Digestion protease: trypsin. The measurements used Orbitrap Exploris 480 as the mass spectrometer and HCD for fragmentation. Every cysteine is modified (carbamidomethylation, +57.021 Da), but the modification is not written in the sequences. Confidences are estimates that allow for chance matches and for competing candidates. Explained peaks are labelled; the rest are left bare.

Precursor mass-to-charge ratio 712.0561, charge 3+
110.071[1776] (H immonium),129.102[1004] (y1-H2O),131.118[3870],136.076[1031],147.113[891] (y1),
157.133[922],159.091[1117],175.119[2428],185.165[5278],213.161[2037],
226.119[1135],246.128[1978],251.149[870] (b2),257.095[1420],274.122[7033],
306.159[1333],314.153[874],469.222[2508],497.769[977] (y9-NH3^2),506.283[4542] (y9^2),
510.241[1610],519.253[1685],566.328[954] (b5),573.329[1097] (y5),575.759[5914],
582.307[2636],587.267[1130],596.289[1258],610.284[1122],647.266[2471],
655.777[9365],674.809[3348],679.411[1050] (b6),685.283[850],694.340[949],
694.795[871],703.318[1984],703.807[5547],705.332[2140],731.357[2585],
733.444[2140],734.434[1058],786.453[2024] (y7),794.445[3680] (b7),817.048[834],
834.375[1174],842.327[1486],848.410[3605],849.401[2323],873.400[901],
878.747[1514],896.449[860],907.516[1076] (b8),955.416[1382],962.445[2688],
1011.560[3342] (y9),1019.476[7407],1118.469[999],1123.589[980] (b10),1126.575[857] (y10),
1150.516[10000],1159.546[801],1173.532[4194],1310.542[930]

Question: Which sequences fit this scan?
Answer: LHTTLLDITDPQNVQQVAK
Reliability: very strong, 99%

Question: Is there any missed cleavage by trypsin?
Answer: None were missed.

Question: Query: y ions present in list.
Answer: y1, y5, y7, y9 and y10.

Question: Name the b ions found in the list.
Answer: b2, b5, b6, b7, b8 and b10.